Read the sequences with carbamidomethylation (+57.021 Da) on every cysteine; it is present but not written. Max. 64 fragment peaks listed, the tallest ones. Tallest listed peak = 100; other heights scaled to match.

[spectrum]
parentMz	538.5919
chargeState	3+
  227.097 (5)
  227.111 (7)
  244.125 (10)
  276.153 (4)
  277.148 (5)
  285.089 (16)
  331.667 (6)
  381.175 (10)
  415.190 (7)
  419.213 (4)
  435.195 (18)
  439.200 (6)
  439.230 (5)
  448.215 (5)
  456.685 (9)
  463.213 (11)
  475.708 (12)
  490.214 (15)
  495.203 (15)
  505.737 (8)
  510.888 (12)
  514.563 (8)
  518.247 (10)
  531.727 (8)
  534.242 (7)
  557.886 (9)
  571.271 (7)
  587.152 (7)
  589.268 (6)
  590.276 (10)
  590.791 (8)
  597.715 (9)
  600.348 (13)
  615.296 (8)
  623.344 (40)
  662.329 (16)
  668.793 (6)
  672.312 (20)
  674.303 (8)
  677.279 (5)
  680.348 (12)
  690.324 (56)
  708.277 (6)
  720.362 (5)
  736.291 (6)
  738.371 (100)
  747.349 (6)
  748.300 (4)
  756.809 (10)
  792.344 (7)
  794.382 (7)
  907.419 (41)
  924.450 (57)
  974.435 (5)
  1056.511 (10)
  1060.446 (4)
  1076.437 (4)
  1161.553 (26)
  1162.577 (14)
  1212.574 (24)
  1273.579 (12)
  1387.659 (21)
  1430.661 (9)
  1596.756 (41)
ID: AHPEPGTWDSFLEK (fairly confident, 90%)
Theoretical neutral mass: 1612.7522 Da
Precursor mass error: +1.1 ppm
Share of listed intensity explained: 48%
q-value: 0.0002
Taxon: Homo sapiens
Residues whose order the peaks leave open: A1-E4, P5-G6, S10-L12, E13-K14
Fragment assignments: 276.153: y2 | 623.344: y5 | 738.371: y6 | 924.450: y7 | 435.195: b4 | 589.268: b6 | 690.324: b7 | 720.362: y6-H2O | 907.419: y7-NH3 | 1161.553: y10-H2O | 1387.659: y12-H2O | 571.271: b6-H2O | 672.312: b7-H2O | 1060.446: b10-H2O | 662.329: a7

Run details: The material is from Homo sapiens. The digest was prepared with trypsin. The measurements were made on timsTOF Pro. Fragment peaks have been charge-reduced to 1+ wherever their charge could be determined.